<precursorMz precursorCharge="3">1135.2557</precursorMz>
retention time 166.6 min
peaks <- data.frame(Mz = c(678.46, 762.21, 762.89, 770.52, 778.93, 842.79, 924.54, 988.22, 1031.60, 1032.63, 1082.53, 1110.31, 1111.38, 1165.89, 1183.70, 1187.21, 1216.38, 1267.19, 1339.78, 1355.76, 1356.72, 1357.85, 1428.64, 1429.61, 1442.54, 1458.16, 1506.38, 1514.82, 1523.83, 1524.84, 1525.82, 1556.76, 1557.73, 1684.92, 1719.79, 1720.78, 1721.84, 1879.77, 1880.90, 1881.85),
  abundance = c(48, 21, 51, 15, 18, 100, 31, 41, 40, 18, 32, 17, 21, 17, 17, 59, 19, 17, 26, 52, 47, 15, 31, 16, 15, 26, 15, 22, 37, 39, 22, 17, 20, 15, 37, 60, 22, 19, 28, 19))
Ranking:
- [TMT6plex]-LLEGDGGPNTGGMGAYC[Carbamidomethyl]PAPQ[Deamidated]VSNDLLLK[TMT6plex]: 65%
- [TMT6plex]-LLEGDGGPNTGGMGAYC[Carbamidomethyl]PAPQVSN[Deamidated]DLLLK[TMT6plex]: 10%
- something else: 25%
These differ only in where the modification sits.
Peaks accounted for for the leading candidate: b22^2 at 1187.21, y12^2 at 762.89, y10 at 1356.72, y7 at 1031.60, y12 at 1524.84, b16 at 1719.79, b9 or y18^2 at 1082.53, b13 at 1428.64, y14^2 at 924.54, y10-NH3 at 1339.78, b27^2 at 1458.16, b28^2 at 1514.82, y12 13C at 1525.82, y19^2 at 1111.38, b15 13C at 1557.73, b17 at 1879.77, y7 13C at 1032.63, b15^2 at 778.93, b15 at 1556.76, b10 at 1183.70, y22^2 at 1267.19, b13 13C at 1429.61, y13 at 1684.92, y10 13C at 1357.85

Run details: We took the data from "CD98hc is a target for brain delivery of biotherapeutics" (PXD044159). Species sampled: Homo sapiens. Proteolytic enzyme: trypsin. Setup: Orbitrap Fusion, CID. Low-resolution MS/MS; allow 0.5 m/z on fragment masses.